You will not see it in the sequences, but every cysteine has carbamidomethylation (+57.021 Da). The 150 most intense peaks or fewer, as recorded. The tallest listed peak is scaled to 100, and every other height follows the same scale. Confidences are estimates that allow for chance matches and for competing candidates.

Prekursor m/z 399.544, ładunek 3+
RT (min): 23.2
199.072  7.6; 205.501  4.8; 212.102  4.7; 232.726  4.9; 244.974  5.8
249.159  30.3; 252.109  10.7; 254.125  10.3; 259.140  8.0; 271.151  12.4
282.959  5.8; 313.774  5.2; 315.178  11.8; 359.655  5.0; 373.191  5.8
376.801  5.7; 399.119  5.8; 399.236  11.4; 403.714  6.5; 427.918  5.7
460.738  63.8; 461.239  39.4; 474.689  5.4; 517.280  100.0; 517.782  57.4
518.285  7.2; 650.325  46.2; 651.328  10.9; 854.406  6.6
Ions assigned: {"212.102": "PGG internal", "249.159": "a2", "259.140": "b2-H2O", "271.151": "NR internal", "373.191": "b3-H2O", "403.714": "y7^2", "460.738": "y8^2", "461.239": "y8^2 13C", "517.280": "y9^2", "517.782": "y9^2 13C", "518.285": "y9^2 13C2", "650.325": "y6", "651.328": "y6 13C"}
Sequence: YLNRPGGYTR (0.90)
Modified residues: none
Chemical formula: C53H81N17O15
Monoisotopic mass: 1195.6098 Da
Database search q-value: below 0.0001
From protein: Large ribosomal subunit protein bL17m (CTHT_0051970, G0SDJ1)
Position in protein: 93-102
Measured neutral mass: 1195.610 Da
Residues the ladder does not order: P5-R10

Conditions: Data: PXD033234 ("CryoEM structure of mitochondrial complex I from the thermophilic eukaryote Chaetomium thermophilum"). The sample comes from Thermochaetoides thermophila. Sample details: material: purified mitochondrial complex I. Proteolytic enzyme: trypsin. Instrument: Orbitrap Fusion Lumos, HCD.